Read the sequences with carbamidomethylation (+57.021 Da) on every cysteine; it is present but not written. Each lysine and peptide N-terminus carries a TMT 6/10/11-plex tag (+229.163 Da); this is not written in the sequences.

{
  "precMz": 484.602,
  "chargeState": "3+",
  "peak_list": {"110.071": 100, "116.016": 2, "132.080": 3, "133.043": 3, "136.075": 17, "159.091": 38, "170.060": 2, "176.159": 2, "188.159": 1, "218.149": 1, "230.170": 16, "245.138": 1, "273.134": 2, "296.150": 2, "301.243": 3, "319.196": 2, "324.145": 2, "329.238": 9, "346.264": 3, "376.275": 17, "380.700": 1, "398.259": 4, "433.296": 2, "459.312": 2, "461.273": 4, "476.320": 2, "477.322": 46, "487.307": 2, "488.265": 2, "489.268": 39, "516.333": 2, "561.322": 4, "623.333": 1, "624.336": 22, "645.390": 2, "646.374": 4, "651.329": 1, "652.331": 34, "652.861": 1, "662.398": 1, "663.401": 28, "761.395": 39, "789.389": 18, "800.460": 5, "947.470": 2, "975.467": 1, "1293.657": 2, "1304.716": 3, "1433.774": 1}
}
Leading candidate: VCYHWTK
Conf.: secure, 99%
Alternatives: none in contention
Modifications: only the fixed ones
Theoretical neutral mass: 1450.7797 Da
Bond coverage: 6 of 6
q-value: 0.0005
Residues the ladder does not order: none
Marked peaks: 110.071 (imm(H)), 133.043 (imm(C(cam))), 136.075 (imm(Y)), 159.091 (imm(W)), 230.170 (tag ion), 296.150 (int. HW-CO), 301.243 (a(1)), 324.145 (int. HW), 329.238 (b(1)), 376.275 (y(1)), 459.312 (y(2)-H2O), 461.273 (a(2)), 477.322 (y(2)), 489.268 (b(2)), 624.336 (a(3)), 645.390 (y(3)-H2O), 646.374 (y(3)-NH3), 652.331 (b(3)), 663.401 (y(3)), 761.395 (a(4)), 789.389 (b(4)), 800.460 (y(4)), 947.470 (a(5)), 975.467 (b(5))

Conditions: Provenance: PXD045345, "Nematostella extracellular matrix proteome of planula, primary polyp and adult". The sample was sourced from Nematostella vectensis. Experimental condition: material: decellularized mesoglea (extracellular matrix). The peptides result from digestion with trypsin. MS/MS acquired on Q Exactive.